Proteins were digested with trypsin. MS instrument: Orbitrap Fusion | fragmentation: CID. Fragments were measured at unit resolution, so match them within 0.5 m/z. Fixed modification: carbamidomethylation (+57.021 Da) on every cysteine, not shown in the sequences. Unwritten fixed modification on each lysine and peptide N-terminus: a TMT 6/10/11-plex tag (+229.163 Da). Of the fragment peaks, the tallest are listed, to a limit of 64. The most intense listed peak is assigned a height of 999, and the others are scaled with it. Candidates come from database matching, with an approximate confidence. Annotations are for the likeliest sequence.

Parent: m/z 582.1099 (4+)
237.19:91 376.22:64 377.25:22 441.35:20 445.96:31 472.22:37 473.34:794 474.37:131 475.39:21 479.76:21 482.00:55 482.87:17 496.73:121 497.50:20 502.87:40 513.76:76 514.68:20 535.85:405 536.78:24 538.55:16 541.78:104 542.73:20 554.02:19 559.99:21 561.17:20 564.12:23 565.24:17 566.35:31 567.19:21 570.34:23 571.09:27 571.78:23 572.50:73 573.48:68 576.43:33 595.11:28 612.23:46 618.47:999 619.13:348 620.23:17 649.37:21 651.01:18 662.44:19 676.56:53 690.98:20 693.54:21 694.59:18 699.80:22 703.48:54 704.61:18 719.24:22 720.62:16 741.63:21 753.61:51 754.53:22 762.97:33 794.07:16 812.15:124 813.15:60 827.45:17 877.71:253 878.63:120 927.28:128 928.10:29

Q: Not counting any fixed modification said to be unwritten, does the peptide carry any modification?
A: No, none.

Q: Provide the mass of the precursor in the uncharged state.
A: Result 2324.410 Da; calc: (m/z − 1.00728) × 4.

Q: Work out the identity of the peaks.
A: 237.19 [y2^2+ or b2^2+]; 473.34 [y2 or b2]; 618.47 [y13^3+]; 703.48 [y4]; 704.61 [y4 isotope]; 812.15 [b11^2+]; 877.71 [b12^2+ or y12^2+]; 927.28 [y13^2+ or b13^2+]

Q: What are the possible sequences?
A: QDVPKPVLTSVMVPK
Estimated confidence: confident